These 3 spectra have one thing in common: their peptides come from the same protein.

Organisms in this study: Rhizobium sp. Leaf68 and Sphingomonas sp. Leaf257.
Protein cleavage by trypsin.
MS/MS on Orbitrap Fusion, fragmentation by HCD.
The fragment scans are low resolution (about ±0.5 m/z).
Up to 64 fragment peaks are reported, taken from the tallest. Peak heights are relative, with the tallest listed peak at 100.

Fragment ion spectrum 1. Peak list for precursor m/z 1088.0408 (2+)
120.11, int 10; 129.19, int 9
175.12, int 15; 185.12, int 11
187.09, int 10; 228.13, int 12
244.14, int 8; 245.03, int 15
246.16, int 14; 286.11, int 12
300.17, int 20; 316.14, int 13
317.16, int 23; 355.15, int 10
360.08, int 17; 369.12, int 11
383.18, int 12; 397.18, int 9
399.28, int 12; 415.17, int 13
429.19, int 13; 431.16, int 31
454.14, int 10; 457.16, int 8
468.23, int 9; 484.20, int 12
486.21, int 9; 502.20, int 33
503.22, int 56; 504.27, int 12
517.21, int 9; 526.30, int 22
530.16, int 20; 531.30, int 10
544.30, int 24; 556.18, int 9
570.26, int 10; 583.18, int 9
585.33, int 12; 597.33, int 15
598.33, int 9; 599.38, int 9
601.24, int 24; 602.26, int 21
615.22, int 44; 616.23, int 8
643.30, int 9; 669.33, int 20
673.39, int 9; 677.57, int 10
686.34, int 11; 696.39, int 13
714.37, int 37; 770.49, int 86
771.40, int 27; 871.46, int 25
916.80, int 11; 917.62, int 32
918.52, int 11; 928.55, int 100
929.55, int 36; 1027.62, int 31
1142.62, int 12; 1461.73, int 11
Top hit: LADEDAVFTADVGTPAVWAAR [very high, 99%]
Fragment ions: y1 at 175.12, y2 at 246.16, y3 at 317.16, y4 at 503.22, y6 at 673.39, y7 at 770.49, y8 at 871.46, y9 at 928.55, y10 at 1027.62, y11 at 1142.62, y14 at 1461.73, b2 at 185.12, b3 at 300.17, b4 at 429.19, b5 at 544.30, b6 at 615.22, b7 at 714.37, y2-H2O at 228.13, y4-NH3 at 486.21, y5-NH3 at 585.33, b5-H2O at 526.30, b6-H2O at 597.33, b7-H2O at 696.39, a7 at 686.34, imm(F) at 120.11, y4 isotope at 504.27, b6 isotope at 616.23, y7 isotope at 771.40, y9 isotope at 929.55

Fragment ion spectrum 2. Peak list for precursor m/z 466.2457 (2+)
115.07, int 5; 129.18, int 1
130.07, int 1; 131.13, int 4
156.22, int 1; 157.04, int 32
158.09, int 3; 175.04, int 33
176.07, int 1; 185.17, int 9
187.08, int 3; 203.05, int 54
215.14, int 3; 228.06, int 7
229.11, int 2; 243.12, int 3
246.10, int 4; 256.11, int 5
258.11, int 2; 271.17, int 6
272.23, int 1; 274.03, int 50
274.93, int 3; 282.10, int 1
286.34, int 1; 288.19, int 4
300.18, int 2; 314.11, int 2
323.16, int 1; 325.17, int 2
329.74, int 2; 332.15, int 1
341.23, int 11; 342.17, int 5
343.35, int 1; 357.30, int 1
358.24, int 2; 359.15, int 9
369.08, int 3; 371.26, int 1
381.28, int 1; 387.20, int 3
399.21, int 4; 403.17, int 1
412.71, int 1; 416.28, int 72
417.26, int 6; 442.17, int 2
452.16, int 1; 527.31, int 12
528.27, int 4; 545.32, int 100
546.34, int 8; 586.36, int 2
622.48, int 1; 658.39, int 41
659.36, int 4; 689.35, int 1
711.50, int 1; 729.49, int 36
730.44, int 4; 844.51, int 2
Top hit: SDALEGALR [very high, 99%]
Fragment ions: y2 at 288.19, y3 at 359.15, y4 at 416.28, y5 at 545.32, y6 at 658.39, y7 at 729.49, y8 at 844.51, b2 at 203.05, b3 at 274.03, b4 at 387.20, y1-H2O at 157.04, y2-NH3 at 271.17, y3-H2O at 341.23, y4-NH3 at 399.21, y5-H2O at 527.31, b2-H2O at 185.17, b3-H2O at 256.11, b4-H2O at 369.08, a3 at 246.10, a2 or y1 at 175.04, y4 isotope at 417.26, y5 isotope at 546.34, y6 isotope at 659.36, y7 isotope at 730.44

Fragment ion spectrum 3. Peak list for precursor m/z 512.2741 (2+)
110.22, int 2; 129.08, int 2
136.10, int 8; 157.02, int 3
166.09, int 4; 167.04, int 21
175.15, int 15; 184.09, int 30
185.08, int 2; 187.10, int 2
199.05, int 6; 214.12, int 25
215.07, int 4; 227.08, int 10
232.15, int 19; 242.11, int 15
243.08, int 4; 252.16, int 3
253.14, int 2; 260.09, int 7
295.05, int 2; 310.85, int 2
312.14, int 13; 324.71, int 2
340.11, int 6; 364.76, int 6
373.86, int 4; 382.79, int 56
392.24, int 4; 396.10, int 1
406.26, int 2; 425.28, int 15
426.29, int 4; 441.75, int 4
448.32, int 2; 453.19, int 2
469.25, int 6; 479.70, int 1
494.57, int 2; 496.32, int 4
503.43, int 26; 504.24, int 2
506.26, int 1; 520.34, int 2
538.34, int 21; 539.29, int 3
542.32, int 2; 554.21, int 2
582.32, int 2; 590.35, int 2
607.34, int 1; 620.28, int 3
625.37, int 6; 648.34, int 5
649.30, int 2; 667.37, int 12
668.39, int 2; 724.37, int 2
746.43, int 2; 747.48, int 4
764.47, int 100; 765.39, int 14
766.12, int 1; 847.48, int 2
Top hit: QMPELLHR [very high, 99%]
Fragment ions: y1 at 175.15, y2 at 312.14, y3 at 425.28, y4 at 538.34, y5 at 667.37, y6 at 764.47, y6++ at 382.79, y7++ at 448.32, b2 at 260.09, y1-H2O at 157.02, y4-H2O at 520.34, y6-NH3 at 747.48, b2-H2O at 242.11, b3-NH3 at 340.11, b4-NH3 at 469.25, a2 at 232.15, precursor-H2O++ at 503.43, y3 isotope at 426.29, y4 isotope at 539.29, y5 isotope at 668.39, y6 isotope at 765.39

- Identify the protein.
  Pyruvate dehydrogenase [ubiquinone] (poxB, A0A7Y7US09, Sphingomonas sanguinis).

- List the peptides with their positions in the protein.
  QMPELLHR (136-143), LADEDAVFTADVGTPAVWAAR (371-391), SDALEGALR (506-514).

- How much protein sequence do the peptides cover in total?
  7% of the protein: 38 of 574 residues.